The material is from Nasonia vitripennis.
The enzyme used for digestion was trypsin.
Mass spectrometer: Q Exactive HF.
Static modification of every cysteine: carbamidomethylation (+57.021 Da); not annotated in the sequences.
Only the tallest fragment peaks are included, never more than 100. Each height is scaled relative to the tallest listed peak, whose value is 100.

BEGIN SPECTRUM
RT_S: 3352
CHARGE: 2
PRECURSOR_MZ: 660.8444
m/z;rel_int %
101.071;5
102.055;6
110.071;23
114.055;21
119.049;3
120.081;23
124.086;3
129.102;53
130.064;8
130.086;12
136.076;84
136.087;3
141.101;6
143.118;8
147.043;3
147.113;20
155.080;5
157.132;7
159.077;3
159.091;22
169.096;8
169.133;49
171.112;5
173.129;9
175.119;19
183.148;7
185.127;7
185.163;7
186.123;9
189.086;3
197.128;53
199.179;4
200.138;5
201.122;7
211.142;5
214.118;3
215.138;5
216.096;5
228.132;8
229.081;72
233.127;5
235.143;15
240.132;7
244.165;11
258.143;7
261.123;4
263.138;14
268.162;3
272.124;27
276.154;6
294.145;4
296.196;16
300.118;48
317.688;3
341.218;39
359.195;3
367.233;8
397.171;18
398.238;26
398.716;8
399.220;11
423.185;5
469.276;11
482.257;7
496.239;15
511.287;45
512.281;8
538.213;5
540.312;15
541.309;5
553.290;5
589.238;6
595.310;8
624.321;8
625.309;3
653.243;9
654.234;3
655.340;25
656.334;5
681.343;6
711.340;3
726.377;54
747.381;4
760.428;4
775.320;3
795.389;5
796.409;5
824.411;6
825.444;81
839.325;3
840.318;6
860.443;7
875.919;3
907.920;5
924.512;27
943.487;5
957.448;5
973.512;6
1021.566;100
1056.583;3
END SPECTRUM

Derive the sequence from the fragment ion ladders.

The 2+ precursor at m/z 660.8444 corresponds to a neutral mass of 1319.674 Da.

Start at 19.018 (water plus a proton) and follow the y series from the C-terminus:
y1 147.113: +128.095 = K
y2 244.165: +97.052 = P
y3 341.218: +97.053 = P
y4 398.238: +57.020 = G
y5 469.276: +71.038 = A
y6 540.312: +71.036 = A
y7 655.340: +115.028 = D
y8 726.377: +71.037 = A
y9 825.444: +99.067 = V
y10 924.512: +99.068 = V
y11 1021.566: +97.054 = P
From the last y ion up to MH+: 299.12 = unidentified residues

We read the b series from the N-terminus, starting from a proton (1.007):
b1 114.055: +113.048 = A with the terminal +42.01
b2 229.081: +115.026 = D
b3 300.118: +71.037 = A
b4 397.171: +97.053 = P
b5 496.239: +99.068 = V
b6 595.310: +99.071 = V

The match is the peptide [Acetyl]-ADAPVVADAAGPPK. Its calculated mass is 1319.672 Da.

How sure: 99%
Identified fragments: y11 1021.566 | y9 825.444 | b2 229.081 | y8 726.377 | internal PV 197.128 | y1-H2O 129.102 | internal PV-CO 169.133 | b3 300.118 | y11++ 511.287 | y3 341.218 | y10 924.512 | a3 272.124 | y4 398.238 | y7 655.340 | b1 114.055 | y1 147.113 | b4 397.171 | internal PVV 296.196 | y6 540.312 | b5 496.239 | y1-NH3 130.086 | y5 469.276 | y2 244.165 | internal APVV 367.233 | b6 595.310 | internal VA-CO 143.118 | internal AP 169.096 | internal PVVAD 482.257 | internal AP-CO 141.101 | internal GP 155.080 | internal VA 171.112